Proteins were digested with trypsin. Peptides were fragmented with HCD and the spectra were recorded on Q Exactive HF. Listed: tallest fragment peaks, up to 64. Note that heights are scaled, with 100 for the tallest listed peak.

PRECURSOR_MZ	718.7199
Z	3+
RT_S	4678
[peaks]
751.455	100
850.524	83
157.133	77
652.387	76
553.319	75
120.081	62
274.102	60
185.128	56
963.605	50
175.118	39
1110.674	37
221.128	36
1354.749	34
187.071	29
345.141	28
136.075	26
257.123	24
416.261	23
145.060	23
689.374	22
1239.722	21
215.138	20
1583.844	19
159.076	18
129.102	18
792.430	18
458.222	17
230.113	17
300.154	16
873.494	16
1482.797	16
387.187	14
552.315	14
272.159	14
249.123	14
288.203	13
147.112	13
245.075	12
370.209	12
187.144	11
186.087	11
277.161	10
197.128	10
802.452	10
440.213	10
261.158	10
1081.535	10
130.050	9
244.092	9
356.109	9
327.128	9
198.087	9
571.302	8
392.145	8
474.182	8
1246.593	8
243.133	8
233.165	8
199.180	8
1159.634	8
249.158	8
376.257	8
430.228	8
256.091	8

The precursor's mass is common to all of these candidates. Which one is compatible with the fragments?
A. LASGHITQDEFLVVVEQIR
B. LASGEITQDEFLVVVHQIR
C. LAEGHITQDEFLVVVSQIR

LASGEITQDEFLVVVHQIR, choice B. Totals of matched b and y ions: 5 for A, 19 for B and 4 for C.

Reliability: 99%
Peak labels:
* 120.081 = immonium F
* 145.060 = internal SG
* 157.133 = a2+
* 159.076 = internal AS
* 175.118 = y1+
* 185.128 = b2+
* 187.071 = internal GE
* 187.144 = internal IT-CO
* 197.128 = internal IT-H2O
* 215.138 = internal IT
* 230.113 = internal TQ
* 233.165 = internal FL-CO
* 243.133 = internal EI
* 244.092 = internal QD
* 245.075 = internal DE
* 256.091 = internal SGE-H2O
* 261.158 = internal FL
* 272.159 = b3+
* 274.102 = internal SGE
* 277.161 = y4++
* 288.203 = y2+
* 300.154 = internal GEI
* 327.128 = internal TQD-H2O
* 345.141 = internal TQD
* 387.187 = internal SGEI
* 392.145 = internal DEF
* 416.261 = y3+
* 430.228 = a5+
* 440.213 = b5-H2O+
* 458.222 = b5+
* 474.182 = internal TQDE
* 553.319 = y4+
* 571.302 = b6+
* 652.387 = y5+
* 751.455 = y6+
* 792.430 = y13++
* 850.524 = y7+
* 963.605 = y8+
* 1110.674 = y9+
* 1239.722 = y10+
* 1354.749 = y11+
* 1482.797 = y12+
* 1583.844 = y13+